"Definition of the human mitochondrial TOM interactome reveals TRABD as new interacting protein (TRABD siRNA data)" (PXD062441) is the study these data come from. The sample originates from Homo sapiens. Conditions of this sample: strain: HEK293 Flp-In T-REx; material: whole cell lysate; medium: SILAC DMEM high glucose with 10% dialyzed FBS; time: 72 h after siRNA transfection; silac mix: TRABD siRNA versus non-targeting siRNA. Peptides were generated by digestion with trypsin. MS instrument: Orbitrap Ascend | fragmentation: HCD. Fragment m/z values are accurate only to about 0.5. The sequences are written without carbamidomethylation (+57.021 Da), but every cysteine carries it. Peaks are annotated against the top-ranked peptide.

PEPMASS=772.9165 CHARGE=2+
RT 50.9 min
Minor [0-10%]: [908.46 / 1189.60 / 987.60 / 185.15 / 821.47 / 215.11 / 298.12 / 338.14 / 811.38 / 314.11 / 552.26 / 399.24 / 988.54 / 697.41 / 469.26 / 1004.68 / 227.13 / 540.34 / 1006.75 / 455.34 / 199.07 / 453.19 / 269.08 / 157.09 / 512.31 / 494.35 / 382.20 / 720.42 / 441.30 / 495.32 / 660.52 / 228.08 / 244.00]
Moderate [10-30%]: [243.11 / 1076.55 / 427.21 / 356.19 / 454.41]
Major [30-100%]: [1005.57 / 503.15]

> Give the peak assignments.
1005.57 [y10+], 503.15 [y10++], 243.11 [b2+], 1076.55 [y11+], 356.19 [b3+], 454.41 [y4+], 908.46 [y9+], 1189.60 [y12+], 987.60 [y10-H2O+], 185.15 [y1+], 215.11 [a2+], 338.14 [b3-H2O+], 811.38 [y8+], 697.41 [y7+], 469.26 [b4+], 540.34 [b5+], 1006.75 [y10+ 13C], 455.34 [y4+ 13C], 512.31 [a5+], 441.30 [a4+]

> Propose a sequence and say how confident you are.
IEILAPPNGSVPGDR[Label:13C(6)15N(4)]
Confidence: 99%

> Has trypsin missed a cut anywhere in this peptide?
Zero missed sites.